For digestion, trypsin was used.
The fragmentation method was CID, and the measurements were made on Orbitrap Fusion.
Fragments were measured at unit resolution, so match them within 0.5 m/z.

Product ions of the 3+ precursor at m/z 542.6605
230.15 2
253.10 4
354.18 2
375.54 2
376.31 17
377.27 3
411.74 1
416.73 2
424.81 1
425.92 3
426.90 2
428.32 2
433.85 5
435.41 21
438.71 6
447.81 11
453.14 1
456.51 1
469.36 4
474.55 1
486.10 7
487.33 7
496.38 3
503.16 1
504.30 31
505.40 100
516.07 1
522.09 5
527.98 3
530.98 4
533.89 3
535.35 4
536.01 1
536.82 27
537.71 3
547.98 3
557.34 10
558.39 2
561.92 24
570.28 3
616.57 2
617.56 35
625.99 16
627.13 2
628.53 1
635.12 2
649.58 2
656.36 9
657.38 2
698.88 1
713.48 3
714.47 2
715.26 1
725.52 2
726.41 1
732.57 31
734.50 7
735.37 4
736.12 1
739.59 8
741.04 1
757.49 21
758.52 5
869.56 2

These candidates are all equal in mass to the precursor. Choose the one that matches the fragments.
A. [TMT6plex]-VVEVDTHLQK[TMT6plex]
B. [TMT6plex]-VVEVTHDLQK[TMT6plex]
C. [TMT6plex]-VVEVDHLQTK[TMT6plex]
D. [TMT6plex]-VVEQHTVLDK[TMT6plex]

Answer: B
b and y ions that find a matching peak: 14 for A, 18 for B, 8 for C and 7 for D.

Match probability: 99%
Peak annotations:
b7++	505.40
y3	617.56
y2	504.30
y4	732.57
precursor-H2O+++	536.82
b8++	561.92
b5	757.49
y5++	435.41
y1	376.31
b9++	625.99
b6++	447.81
b3	557.34
b4	656.36
y2-NH3	487.33
b5 13C	758.52
y7++	535.35
y1 13C	377.27
y5	869.56
y9++	649.58
b4 13C	657.38
b3 13C	558.39